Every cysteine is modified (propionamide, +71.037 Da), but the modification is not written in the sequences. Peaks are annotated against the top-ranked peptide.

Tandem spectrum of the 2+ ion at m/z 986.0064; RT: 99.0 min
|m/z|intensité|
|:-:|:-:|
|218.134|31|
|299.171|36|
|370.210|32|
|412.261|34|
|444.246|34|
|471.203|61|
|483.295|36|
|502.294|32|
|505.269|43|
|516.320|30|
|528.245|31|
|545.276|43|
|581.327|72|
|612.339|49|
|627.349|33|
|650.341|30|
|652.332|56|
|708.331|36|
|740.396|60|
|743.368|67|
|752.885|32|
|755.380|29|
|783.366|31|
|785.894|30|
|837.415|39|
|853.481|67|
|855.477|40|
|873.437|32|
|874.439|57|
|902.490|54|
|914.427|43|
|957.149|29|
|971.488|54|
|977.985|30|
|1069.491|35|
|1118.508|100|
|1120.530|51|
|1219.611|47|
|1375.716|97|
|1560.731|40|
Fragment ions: 505.269 = y(5) | 652.332 = y(6) +F | 914.427 = y(8) +DF | 1118.508 = y(10) +GF | 299.171 = b(3) +GQL | 412.261 = b(4) +L | 483.295 = b(5) +A | 612.339 = b(6) +E | 740.396 = b(7) +Q | 853.481 = b(8) +L
Ranking: {"GQLLAEQLGFDFFEASAK": "99%"}
Mods: none; Chemical formula: C91H135N21O28; Calculated mass: 1969.9785 Da; Precursor mass error: +10.0 ppm; Intensity explained: 29%; Cleavages seen: 9 of 17; Source protein: Ras-related protein Rab-3B (RAB3B, P20337); Taxon: Homo sapiens; Neutral mass: 1969.998 Da; Stretches of unproven order: G1-L3, G9-F10, D11-F12, E14-K18

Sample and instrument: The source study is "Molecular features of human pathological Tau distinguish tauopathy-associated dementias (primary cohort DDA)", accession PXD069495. The sample analysed here came from Homo sapiens. Sample conditions: material: cerebral cortex; clinical group: chronic traumatic encephalopathy; extract: sarkosyl-insoluble fraction. Proteins were digested with trypsin. Data were collected on timsTOF Pro.